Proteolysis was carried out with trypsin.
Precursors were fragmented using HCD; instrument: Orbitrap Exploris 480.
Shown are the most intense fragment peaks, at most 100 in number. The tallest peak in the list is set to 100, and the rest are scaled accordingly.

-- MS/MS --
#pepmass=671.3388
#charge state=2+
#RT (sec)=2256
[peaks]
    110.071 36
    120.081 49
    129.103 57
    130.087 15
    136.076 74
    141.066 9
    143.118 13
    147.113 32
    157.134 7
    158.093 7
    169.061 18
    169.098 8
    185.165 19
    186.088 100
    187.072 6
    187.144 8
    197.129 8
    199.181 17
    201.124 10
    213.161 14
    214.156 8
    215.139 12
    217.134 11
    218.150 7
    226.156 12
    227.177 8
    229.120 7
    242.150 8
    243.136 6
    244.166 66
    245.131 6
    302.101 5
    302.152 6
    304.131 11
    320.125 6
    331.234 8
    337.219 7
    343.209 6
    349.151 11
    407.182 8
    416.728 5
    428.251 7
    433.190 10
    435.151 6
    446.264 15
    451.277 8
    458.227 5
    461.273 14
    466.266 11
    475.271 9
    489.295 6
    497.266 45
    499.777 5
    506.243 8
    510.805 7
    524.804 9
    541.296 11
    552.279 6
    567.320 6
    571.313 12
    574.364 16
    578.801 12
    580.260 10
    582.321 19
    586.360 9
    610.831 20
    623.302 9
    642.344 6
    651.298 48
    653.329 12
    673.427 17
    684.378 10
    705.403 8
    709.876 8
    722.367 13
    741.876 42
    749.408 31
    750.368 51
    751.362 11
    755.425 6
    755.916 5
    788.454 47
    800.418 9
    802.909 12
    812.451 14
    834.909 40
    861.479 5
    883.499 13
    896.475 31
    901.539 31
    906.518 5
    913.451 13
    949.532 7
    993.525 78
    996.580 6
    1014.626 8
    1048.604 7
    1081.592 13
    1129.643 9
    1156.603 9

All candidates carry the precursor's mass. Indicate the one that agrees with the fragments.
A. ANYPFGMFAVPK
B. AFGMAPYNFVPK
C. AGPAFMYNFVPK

ANYPFGMFAVPK, option A. Matched b and y ions per candidate: 9 for A, 3 for B and 2 for C.

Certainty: 0.99
Marked peaks: imm(F) = 120.081, y1-H2O = 129.103, y1-NH3 = 130.087, imm(Y) = 136.076, y1 = 147.113, a2 = 158.093, b2-NH3 = 169.061, b2 = 186.088, y2-H2O = 226.156, y2 = 244.166, int. PFG = 302.152, b3 = 349.151, int. PFGM = 433.190, y9++ = 497.266, y10++ = 578.801, int. PFGMF = 580.260, int. PFGMFA = 651.298, y7 = 749.408, y8 = 896.475, y9 = 993.525